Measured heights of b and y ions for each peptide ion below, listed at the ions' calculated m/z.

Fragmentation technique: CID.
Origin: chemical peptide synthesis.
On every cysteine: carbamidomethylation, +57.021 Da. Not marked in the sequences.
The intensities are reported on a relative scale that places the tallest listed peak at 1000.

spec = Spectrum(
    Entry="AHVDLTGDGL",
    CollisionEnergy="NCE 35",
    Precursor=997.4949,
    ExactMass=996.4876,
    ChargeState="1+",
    ms2={
    308.172: (60, "b3"),
    423.199: (120, "b4"),
    462.219: (30, "y5"),
    536.283: (410, "b5"),
    575.304: (60, "y6"),
    637.330: (300, "b6"),
    690.330: (70, "y7"),
    694.352: (150, "b7"),
    789.399: (130, "y8"),
    809.379: (1000, "b8"),
    866.400: (470, "b9"),
    926.458: (40, "y9")
}
)

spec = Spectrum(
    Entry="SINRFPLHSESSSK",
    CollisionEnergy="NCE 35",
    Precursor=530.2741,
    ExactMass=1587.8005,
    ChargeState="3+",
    ms2={
    201.123: (51, "b2"),
    234.145: (34, "y2"),
    309.672: (17, "b5²⁺"),
    358.198: (169, "b6²⁺"),
    381.175: (542, "y7²⁺"),
    408.209: (119, "y4"),
    414.740: (68, "b7²⁺"),
    471.267: (102, "b4"),
    483.269: (508, "b8²⁺"),
    486.243: (85, "y9²⁺"),
    537.251: (68, "y5"),
    559.777: (102, "y10²⁺"),
    591.307: (153, "b10²⁺"),
    618.336: (220, "b5"),
    624.284: (1000, "y6"),
    634.823: (85, "b11²⁺"),
    637.828: (68, "y11²⁺"),
    678.339: (102, "b12²⁺"),
    694.849: (1000, "y12²⁺"),
    715.389: (34, "b6"),
    721.855: (203, "b13²⁺"),
    751.392: (34, "y13²⁺"),
    761.342: (424, "y7"),
    828.473: (813, "b7"),
    874.427: (51, "y8"),
    965.532: (68, "b8"),
    971.479: (34, "y9")
}
)

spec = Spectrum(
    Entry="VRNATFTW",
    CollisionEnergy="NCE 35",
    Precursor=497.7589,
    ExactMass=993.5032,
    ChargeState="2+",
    ms2={
    205.097: (450, "y1"),
    256.177: (30, "b2"),
    306.145: (420, "y2"),
    395.714: (70, "b7²⁺"),
    441.257: (90, "b4"),
    453.213: (160, "y3"),
    542.305: (210, "b5"),
    554.261: (50, "y4"),
    689.373: (480, "b6"),
    739.341: (40, "y6"),
    790.421: (1000, "b7")
}
)